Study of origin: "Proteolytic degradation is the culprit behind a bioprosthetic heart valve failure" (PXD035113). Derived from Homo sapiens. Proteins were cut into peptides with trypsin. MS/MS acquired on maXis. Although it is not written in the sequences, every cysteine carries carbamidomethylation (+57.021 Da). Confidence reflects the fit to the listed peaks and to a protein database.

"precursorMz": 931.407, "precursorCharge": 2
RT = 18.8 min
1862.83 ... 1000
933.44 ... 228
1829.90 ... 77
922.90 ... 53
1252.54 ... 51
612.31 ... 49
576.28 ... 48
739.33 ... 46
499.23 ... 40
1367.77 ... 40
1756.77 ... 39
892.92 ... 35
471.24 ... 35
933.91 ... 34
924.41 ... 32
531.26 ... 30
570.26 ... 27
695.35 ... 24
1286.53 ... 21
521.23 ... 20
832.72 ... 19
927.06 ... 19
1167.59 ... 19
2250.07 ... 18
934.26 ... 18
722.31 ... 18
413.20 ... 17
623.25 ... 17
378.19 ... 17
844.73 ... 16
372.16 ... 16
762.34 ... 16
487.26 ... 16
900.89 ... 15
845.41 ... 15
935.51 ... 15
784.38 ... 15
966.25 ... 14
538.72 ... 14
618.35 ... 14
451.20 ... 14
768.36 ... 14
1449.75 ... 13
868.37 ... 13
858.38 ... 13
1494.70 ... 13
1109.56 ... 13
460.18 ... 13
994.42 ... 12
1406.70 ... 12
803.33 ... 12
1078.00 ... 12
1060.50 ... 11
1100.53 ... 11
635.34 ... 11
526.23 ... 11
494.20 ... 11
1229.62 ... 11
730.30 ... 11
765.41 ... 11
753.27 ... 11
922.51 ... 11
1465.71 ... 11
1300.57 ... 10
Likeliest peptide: TTCW[+31.9898]DGKLEYPTCAK (35%)
Identified fragments: y3 = 378.19, y5 = 576.28, y6-NH3 = 722.31, y6 = 739.33, y7 = 868.37, precursor-NH3++ = 922.90, b8 = 994.42, y9 = 1109.56, b10 = 1286.53